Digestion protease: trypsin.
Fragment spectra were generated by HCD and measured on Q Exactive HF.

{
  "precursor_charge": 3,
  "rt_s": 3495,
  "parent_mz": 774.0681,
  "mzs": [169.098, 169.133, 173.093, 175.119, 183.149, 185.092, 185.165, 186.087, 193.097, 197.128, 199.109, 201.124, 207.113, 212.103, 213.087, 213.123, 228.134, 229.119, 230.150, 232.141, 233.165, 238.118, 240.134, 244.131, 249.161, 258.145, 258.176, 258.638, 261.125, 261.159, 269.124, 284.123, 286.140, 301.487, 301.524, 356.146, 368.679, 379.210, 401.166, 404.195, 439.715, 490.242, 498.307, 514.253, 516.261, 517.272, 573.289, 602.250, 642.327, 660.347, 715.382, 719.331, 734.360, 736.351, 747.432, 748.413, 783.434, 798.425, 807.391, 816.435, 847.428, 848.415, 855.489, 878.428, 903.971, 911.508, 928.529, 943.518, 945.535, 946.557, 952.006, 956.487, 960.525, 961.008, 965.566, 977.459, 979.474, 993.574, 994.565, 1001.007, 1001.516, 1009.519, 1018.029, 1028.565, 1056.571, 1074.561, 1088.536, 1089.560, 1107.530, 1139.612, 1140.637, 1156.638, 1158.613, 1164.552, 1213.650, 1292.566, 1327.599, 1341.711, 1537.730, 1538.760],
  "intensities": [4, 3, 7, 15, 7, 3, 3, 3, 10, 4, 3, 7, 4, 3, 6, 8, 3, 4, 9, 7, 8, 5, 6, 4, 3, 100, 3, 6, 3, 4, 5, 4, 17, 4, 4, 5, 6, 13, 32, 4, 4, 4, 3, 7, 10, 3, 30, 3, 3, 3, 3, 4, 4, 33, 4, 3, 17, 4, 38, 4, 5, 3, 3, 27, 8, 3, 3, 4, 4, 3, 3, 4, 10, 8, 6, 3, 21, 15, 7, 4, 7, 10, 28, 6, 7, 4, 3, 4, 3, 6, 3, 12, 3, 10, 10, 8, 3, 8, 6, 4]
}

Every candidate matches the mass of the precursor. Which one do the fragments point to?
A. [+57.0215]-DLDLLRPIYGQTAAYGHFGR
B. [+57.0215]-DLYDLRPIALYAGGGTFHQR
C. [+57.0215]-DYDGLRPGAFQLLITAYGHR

(A)

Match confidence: 85%
Ions assigned: 175.119 -> y1; 232.141 -> y2; 379.210 -> y3; 516.261 -> y4; 258.638 -> y4 2+; 573.289 -> y5; 736.351 -> y6; 368.679 -> y6 2+; 807.391 -> y7; 404.195 -> y7 2+; 878.428 -> y8; 439.715 -> y8 2+; 979.474 -> y9; 490.242 -> y9 2+; 1107.530 -> y10; 1164.552 -> y11; 1327.599 -> y12; 1537.730 -> y14; 847.428 -> y15 2+; 903.971 -> y16 2+; 960.525 -> y17 2+; 1018.029 -> y18 2+; 1074.561 -> y19 2+; 286.140 -> b2; 401.166 -> b3; 514.253 -> b4; 783.434 -> b6; 993.574 -> b8; 1156.638 -> b9; 1213.650 -> b10; 1341.711 -> b11; 719.331 -> y6-NH3; 952.006 -> y17-NH3 2+; 1009.519 -> y18-NH3 2+; 1139.612 -> b9-NH3; 748.413 -> b13-H2O 2+; 258.145 -> a2; 173.093 -> internal TA; 186.087 -> internal GQ; 201.124 -> internal LD-CO; 229.119 -> internal LD; 244.131 -> internal TAA; 498.307 -> internal DLLR